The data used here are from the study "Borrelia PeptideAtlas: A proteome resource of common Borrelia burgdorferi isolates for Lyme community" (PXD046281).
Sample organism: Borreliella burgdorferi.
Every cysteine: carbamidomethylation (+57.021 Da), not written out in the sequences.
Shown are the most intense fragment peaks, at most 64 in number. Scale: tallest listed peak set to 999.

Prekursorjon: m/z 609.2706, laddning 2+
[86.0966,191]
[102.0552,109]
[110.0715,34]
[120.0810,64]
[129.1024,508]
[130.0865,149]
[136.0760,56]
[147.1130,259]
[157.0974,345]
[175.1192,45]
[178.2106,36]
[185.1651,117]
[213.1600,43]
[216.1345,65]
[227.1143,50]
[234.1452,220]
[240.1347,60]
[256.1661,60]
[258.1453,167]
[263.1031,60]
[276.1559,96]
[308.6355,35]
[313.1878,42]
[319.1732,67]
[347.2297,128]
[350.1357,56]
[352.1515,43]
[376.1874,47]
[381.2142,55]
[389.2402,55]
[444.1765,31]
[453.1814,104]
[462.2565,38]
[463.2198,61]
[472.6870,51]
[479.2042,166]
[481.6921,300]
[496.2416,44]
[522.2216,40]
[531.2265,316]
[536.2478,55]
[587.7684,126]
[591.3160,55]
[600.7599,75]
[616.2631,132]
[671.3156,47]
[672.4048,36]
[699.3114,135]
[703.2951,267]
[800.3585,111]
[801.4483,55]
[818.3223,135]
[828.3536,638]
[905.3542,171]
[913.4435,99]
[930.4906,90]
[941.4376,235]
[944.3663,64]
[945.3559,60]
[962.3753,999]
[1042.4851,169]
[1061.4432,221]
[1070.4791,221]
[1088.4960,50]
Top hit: unknown
Precursor neutral mass: 1216.527 Da